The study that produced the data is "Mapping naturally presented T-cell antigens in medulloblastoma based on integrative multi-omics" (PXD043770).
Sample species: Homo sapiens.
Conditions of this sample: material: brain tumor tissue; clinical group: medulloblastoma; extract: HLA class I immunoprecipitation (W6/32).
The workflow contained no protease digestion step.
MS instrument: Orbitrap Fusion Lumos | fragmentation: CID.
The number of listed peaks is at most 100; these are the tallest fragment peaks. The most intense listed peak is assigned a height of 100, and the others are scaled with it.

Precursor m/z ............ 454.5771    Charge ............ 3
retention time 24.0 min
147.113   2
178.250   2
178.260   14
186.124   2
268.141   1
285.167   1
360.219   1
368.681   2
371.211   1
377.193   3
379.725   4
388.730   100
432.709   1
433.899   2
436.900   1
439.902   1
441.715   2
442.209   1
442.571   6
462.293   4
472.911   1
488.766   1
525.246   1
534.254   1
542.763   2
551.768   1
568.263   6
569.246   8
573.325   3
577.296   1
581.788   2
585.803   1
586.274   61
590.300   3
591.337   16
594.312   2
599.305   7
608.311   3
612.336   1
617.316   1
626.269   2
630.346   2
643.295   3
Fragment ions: 147.113 y1, 462.293 y4, 591.337 y5, 360.219 y6++, 388.730 y7++, 285.167 b2, 586.274 b4, 643.295 b5, 551.768 b9++, 608.311 b10++, 573.325 y5-H2O, 379.725 y7-H2O++, 268.141 b2-NH3, 568.263 b4-H2O, 569.246 b4-NH3, 626.269 b5-NH3, 377.193 b6-H2O++, 441.715 b7-H2O++, 442.209 b7-NH3++, 542.763 b9-H2O++, 599.305 b10-H2O++, 186.124 int(GK)
Leading candidate: QRWDGKETTIK (confident, 99%)
Chemical formula: C59H96N18O19; Monoisotopic mass: 1360.7099 Da; Cleavages seen: 7 of 10; From protein: Myelin P2 protein (PMP2, P02689); Residues: 96-106